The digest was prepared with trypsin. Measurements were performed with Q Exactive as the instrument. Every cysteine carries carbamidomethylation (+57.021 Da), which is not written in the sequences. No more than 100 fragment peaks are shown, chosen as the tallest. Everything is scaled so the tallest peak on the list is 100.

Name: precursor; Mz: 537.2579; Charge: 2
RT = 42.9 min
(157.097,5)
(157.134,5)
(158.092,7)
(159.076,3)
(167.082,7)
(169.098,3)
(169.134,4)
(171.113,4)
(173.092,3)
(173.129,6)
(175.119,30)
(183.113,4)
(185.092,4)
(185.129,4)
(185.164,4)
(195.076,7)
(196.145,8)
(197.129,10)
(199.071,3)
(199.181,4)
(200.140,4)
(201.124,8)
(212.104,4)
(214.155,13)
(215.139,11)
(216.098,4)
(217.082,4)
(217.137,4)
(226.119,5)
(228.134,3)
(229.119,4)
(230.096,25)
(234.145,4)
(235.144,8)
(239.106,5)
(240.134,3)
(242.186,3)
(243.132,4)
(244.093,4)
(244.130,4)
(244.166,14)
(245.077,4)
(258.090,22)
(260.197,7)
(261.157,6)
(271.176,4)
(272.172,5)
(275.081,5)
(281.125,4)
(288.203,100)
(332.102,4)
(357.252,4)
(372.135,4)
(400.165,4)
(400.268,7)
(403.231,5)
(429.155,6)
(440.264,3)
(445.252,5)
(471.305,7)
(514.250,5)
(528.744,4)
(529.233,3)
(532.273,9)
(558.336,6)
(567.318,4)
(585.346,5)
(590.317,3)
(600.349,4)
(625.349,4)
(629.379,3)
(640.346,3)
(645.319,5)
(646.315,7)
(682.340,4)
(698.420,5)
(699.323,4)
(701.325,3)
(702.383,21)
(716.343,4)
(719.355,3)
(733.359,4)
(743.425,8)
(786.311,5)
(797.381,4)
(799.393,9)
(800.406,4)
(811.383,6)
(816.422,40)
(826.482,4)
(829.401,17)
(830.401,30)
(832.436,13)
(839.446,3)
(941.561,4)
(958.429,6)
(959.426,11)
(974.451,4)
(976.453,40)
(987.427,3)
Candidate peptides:
1. PCNGIEDIR - secure
Bond coverage: 8 of 8
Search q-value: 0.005
Precursor neutral mass: 1072.501 Da
Order not fixed by the main ion series: none
Ion assignments: y(1) at 175.119, y(2) at 288.203, y(3) at 403.231, y(4) at 532.273, y(6) at 702.383, y(7) at 816.422, y(8) at 976.453, b(2) at 258.090, b(3) at 372.135, b(4) at 429.155, b(7) at 786.311, y(1)-NH3 at 158.092, y(2)-NH3 at 271.176, y(7)-NH3 at 799.393, y(8)-NH3 at 959.426, a(2) at 230.096, parent-NH3++ at 528.744, GI internal at 171.113, DI-CO internal at 201.124, ED-CO internal at 217.082, DI internal at 229.119, ED internal at 245.077, CN internal at 275.081, CNG internal at 332.102